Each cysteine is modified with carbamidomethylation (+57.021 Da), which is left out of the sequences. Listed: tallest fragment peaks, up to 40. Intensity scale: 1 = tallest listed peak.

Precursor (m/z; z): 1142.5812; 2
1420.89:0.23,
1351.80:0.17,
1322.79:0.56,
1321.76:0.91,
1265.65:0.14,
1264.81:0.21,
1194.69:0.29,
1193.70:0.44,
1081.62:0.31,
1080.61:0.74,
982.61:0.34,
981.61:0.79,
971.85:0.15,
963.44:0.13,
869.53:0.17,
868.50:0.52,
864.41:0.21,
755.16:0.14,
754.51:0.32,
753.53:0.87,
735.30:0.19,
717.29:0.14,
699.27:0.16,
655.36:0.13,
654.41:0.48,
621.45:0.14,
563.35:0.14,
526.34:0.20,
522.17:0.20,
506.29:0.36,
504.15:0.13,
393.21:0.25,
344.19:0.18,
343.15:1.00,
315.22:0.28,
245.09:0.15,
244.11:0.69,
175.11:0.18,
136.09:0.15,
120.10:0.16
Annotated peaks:
- 175.11: y1
- 526.34: y4
- 654.41: y6
- 753.53: y7
- 868.50: y8
- 981.61: y9
- 1080.61: y10
- 1193.70: y11
- 1264.81: y12
- 1321.76: y13
- 1420.89: y14
- 971.85: y19 2+
- 244.11: b3
- 343.15: b4
- 506.29: b5
- 563.35: b6
- 735.30: b8
- 864.41: b9
- 963.44: b10
- 717.29: b8-H2O
- 315.22: a4
- 136.09: immonium Y
- 655.36: y6 M+1
- 754.51: y7 M+1
- 869.53: y8 M+1
- 982.61: y9 M+1
- 1081.62: y10 M+1
- 1194.69: y11 M+1
- 1265.65: y12 M+1
- 1322.79: y13 M+1
Peptide matches:
1. [Acetyl]-SGGVYGGDEVGALVIDVGAHTIR (99%)
Mods: acetylation on the N-terminus
Elemental formula: C99H158N28O34
Mass error: -0.7 ppm
Backbone bonds with an ion: 16 of 22
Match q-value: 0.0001

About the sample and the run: The sample derives from Exaiptasia diaphana. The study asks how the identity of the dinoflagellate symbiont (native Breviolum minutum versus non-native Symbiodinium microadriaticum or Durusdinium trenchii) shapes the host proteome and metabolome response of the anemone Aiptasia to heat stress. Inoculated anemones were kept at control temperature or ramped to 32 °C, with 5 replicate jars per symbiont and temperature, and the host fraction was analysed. Sample details: material: host tissue fraction (symbionts removed). Digested with trypsin. Spectra were recorded on Orbitrap Fusion Lumos using HCD fragmentation. The fragment scans are low resolution (about ±0.5 m/z).